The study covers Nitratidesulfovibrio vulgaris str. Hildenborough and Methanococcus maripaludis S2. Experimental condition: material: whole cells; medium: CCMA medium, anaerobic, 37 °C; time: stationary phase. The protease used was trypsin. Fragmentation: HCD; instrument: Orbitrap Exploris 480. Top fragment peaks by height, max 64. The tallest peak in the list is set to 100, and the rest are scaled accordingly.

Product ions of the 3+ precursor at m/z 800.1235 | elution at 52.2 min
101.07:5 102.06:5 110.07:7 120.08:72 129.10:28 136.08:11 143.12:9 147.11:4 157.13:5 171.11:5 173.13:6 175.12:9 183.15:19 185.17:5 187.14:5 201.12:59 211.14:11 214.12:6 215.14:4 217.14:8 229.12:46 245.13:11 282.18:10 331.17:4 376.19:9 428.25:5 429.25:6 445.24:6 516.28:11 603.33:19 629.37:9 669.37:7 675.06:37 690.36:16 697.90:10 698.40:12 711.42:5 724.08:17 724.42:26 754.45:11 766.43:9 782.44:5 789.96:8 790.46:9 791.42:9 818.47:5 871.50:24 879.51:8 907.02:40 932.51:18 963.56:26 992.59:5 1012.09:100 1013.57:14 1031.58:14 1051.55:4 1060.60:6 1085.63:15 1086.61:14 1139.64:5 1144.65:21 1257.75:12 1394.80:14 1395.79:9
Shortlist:
1. DIFPLAYAIHILVNKSPVTMR (confidence 99%)
Modified residues: none | Error: +10.2 ppm | Intensity explained: 81% | Backbone bonds with an ion: 16 of 20 | Source protein: Conserved hypothetical archaeal protein (MMP0311, Q6M0G0) | Species: Methanococcus maripaludis | Measured neutral mass: 2397.349 Da | Residues the ladder does not order: D1-I2, P17-M20
Peak identities: 110.07 (immonium H); 120.08 (immonium F); 136.08 (immonium Y); 175.12 (y1); 183.15 (int PL-CO); 201.12 (a2); 211.14 (int PL); 214.12 (int VN); 229.12 (b2); 245.13 (y4-NH3^2); 282.18 (int PLA); 376.19 (b3); 429.25 (int FPLA); 445.24 (int PLAY); 516.28 (y9^2); 603.33 (y5); 629.37 (y11^2); 675.06 (y18^3); 690.36 (y6); 697.90 (y12^2); 698.40 (y12^2+i); 724.08 (y19^3); 724.42 (y19^3+i); 754.45 (y13^2); 782.44 (b14-NH3^2); 789.96 (y14^2); 790.46 (y14^2+i); 818.47 (y7); 871.50 (y15^2); 907.02 (y16^2); 932.51 (y8); 963.56 (y17^2); 1012.09 (y18^2); 1013.57 (y9-H2O); 1031.58 (y9); 1085.63 (y19^2); 1144.65 (y10); 1257.75 (y11); 1394.80 (y12)